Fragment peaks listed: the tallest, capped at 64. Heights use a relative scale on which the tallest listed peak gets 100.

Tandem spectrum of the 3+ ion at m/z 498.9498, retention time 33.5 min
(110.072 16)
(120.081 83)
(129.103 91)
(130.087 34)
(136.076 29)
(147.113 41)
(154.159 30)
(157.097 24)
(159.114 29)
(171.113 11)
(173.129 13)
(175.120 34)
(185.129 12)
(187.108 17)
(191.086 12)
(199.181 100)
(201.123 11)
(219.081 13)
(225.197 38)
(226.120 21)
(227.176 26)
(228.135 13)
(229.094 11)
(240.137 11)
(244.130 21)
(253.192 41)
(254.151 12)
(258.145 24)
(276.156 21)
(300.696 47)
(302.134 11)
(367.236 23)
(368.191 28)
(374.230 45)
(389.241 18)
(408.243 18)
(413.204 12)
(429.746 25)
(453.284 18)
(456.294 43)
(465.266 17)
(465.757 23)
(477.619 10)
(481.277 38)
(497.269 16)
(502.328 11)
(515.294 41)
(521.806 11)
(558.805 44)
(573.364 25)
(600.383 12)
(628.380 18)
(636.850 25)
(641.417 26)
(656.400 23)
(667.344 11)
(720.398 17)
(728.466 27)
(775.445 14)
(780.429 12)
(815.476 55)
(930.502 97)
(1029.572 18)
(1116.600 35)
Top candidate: RKTELFM(ox)ALIEK [99%]
Theoretical neutral mass: 1493.8276 Da | Explained intensity: 28% | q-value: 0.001 | Measured neutral mass: 1493.828 Da | Order not shown by the fragments: R1-E4
Peak labels: 147.113 is y1, 276.156 is y2, 389.241 is y3, 502.328 is y4, 573.364 is y5, 720.398 is y6, 515.294 is b4, 628.380 is b5, 775.445 is b6, 497.269 is b8++, 129.103 is y1-H2O, 130.087 is y1-NH3, 258.145 is y2-H2O, 656.400 is y6-CH4SO, 600.383 is a5, 477.619 is prec-CH4SO+++, 120.081 is imm(F)

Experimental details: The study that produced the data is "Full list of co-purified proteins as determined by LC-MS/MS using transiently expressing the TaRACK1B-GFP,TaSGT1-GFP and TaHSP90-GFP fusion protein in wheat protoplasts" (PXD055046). The sample material stems from Triticum aestivum. Recorded for this sample: material: protoplasts; genotype: transient expression of TaSGT1-GFP; treatment: bait TaSGT1-GFP; time: 16 h after transfection; extract: immunoprecipitation eluate. Digestion enzyme: trypsin. Fragmentation was carried out by HCD.